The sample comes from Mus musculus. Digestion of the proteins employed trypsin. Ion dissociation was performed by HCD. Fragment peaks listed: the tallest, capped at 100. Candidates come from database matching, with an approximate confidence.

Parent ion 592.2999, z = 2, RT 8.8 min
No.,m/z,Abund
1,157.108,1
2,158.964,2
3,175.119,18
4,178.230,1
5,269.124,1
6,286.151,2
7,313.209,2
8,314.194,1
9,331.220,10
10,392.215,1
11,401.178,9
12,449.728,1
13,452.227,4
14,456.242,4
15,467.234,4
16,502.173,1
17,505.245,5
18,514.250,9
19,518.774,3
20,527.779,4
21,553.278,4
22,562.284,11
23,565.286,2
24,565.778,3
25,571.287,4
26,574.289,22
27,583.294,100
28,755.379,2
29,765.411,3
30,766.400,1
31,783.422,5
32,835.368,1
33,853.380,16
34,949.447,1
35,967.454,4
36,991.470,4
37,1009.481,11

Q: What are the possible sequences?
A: ERDHISDRR [98%]

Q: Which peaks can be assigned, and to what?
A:
157.108	y1-H2O
175.119	y1
269.124	b2-NH3
286.151	b2
313.209	y2-H2O
314.194	y2-NH3
331.220	y2
392.215	y6++
401.178	b3
449.728	y7++
505.245	b8++
518.774	y8-H2O++
527.779	y8++
583.294	precursor-H2O++
765.411	y6-H2O
766.400	y6-NH3
783.422	y6
835.368	b7-H2O
853.380	b7
991.470	b8-H2O
1009.481	b8

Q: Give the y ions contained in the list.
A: y1, y2, y6, y7 and y8.

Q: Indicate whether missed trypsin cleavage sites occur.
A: The enzyme failed to cut after R2 and R8, giving a count of 2.

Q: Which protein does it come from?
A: Splicing regulatory glutamine/lysine-rich protein 1 (Srek1, Q8BZX4), residues 407 to 415.

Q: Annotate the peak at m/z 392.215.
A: At m/z 392.215 the ion is y6++, which denotes the last 6 residues (HISDRR), charge 2+.